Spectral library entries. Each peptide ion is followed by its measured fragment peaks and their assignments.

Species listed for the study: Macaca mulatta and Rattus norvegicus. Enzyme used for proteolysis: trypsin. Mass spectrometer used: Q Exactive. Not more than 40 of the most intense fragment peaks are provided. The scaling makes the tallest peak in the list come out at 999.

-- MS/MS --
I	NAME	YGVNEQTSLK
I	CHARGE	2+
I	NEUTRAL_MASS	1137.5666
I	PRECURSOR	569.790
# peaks
{84.045, 108} immonium E-H2O
{84.081, 451} immonium K-NH3
{86.097, 429} immonium L/I
{102.055, 117} immonium E
{110.072, 180}
{117.102, 161}
{129.102, 999} y1-H2O
{130.086, 209} y1-NH3
{136.076, 690} immonium Y
{137.009, 85}
{147.113, 350} y1
{169.097, 81}
{169.133, 85}
{175.119, 272}
{182.055, 110}
{187.144, 93}
{189.086, 84}
{193.097, 86} a2
{197.128, 147}
{215.139, 120}
{221.092, 251} b2
{223.155, 91}
{240.133, 84}
{244.165, 109}
{343.234, 475}
{405.228, 110}
{414.271, 286}
{448.280, 83} y4
{508.214, 154}
{509.204, 91}
{513.339, 229}
{563.298, 152}
{565.308, 159}
{612.408, 150}
{680.335, 291}
{705.377, 124} y6
{793.419, 260}
{819.420, 370} y7
{885.498, 119}
{975.510, 198} y9
Est. probability: 0.99

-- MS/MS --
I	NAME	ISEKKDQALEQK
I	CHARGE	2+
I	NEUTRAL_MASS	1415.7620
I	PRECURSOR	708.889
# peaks
{101.071, 134} immonium Q
{129.102, 999} y1-H2O
{130.086, 194} y1-NH3
{147.112, 383} y1
{171.112, 316}
{173.129, 121} a2
{175.119, 534}
{201.123, 119} b2
{240.134, 363}
{244.166, 136}
{257.161, 152} y2-H2O
{258.144, 439} y2-NH3
{275.170, 237} y2
{276.167, 161}
{386.202, 182} y3-H2O
{404.164, 107}
{503.262, 117}
{544.312, 108} y9²⁺
{557.268, 115}
{579.794, 207}
{608.835, 113}
{652.343, 307} y11²⁺
{658.782, 213}
{664.344, 180}
{690.381, 394}
{691.363, 408}
{699.353, 162}
{699.844, 150}
{700.367, 142} precursor-NH3²⁺
{701.380, 109} b6
{831.418, 333} y7
{846.438, 120}
{847.431, 110}
{861.468, 127}
{902.452, 119}
{959.513, 324} y8
{1061.516, 107}
{1087.607, 114} y9
{1142.594, 162} b10
{1219.497, 358}
Est. probability: 0.99

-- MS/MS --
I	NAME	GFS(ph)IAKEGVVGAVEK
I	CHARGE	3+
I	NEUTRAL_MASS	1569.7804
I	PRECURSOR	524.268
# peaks
{110.071, 161}
{120.080, 814} immonium F
{129.101, 999} y1-H2O
{130.085, 184} y1-NH3
{136.061, 241}
{136.074, 104}
{147.112, 246} y1
{155.117, 225}
{173.127, 43}
{175.117, 46}
{177.101, 759} a2
{183.111, 108}
{200.137, 107} int(AK)
{205.095, 147} b2
{228.132, 110} int(VGA)
{229.117, 43} int(VE)
{240.132, 102}
{254.148, 84}
{258.142, 216} y2-H2O
{274.116, 189} b3-H3PO4
{276.153, 220} y2
{357.173, 47} int(GAVE)
{359.204, 120}
{372.092, 76} b3
{375.220, 80} y3
{387.200, 101} b4-H3PO4
{422.236, 117}
{446.258, 44} y4
{458.236, 78} b5-H3PO4
{485.267, 71} y5-H2O
{503.278, 760} y5
{508.290, 111} y10²⁺
{543.808, 118} y11²⁺
{602.346, 440} y6
{634.859, 179} y13-H3PO4²⁺
{758.438, 239} y8
{772.393, 119} b8-H3PO4
{871.463, 124} b9-H3PO4
{887.475, 242} y9
{1015.562, 44} y10
Est. probability: 0.99